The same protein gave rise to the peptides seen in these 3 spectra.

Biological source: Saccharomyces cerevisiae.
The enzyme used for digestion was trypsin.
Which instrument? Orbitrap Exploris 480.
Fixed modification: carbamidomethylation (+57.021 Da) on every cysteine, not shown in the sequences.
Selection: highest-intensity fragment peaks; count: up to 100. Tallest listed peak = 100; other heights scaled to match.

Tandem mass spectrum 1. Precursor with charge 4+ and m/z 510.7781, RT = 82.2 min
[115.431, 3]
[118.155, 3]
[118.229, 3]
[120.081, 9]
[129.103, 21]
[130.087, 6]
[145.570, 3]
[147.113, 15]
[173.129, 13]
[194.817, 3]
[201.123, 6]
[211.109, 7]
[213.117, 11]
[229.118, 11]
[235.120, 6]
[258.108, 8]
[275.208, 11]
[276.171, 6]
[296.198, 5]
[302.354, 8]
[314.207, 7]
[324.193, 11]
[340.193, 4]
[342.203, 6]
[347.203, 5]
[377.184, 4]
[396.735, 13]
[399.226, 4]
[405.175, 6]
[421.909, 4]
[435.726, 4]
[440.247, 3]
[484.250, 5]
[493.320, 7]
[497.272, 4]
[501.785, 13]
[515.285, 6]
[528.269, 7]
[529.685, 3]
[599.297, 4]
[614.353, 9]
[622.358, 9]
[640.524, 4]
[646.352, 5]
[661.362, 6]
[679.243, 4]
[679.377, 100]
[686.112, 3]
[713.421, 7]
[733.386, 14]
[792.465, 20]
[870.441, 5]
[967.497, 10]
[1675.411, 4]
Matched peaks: 120.081: imm(F), 276.171: y2, 347.203: y3, 435.726: y8++, 484.250: y9++, 497.272: b5-H2O, 515.285: b5, 614.353: b6, 646.352: y6, 713.421: b7, 733.386: y7, 870.441: y8, 967.497: y9
Potential peptides:
- TGDKLVVVNFPHSIADATR: 99%

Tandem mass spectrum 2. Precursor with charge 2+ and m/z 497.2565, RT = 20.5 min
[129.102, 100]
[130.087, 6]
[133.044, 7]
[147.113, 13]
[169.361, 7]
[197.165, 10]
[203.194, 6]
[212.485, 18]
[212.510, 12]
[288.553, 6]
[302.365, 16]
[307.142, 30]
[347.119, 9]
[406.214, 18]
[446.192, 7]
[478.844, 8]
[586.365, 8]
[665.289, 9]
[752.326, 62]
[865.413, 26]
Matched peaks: 129.102: y1-H2O, 130.087: y1-NH3, 133.044: imm(C(cam)), 147.113: y1, 307.142: y2, 347.119: int. SGSD, 406.214: y3, 665.289: y6, 752.326: y7, 865.413: y8
Potential peptides:
- KLSGSDVCK: 99%

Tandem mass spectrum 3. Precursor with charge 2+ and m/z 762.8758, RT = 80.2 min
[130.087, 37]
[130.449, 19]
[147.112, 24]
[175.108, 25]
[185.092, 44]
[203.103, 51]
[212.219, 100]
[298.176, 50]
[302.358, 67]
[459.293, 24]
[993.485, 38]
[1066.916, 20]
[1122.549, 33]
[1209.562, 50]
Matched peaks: 130.087: y1-NH3, 147.112: y1, 175.108: a2, 185.092: b2-H2O, 203.103: b2, 298.176: b3-H2O, 459.293: y4, 993.485: y8, 1122.549: y9, 1209.562: y10
Potential peptides:
- TTLSEEEFENVVK: 99%

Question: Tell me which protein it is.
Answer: Altered inheritance of mitochondria protein 36, mitochondrial (AIM36, Q03798).

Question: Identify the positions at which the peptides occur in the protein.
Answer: TTLSEEEFENVVK (89-101), TGDKLVVVNFPHSIADATR (202-220), KLSGSDVCK (236-244).

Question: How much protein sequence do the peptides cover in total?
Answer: 16% coverage, from 41 of 255 residues.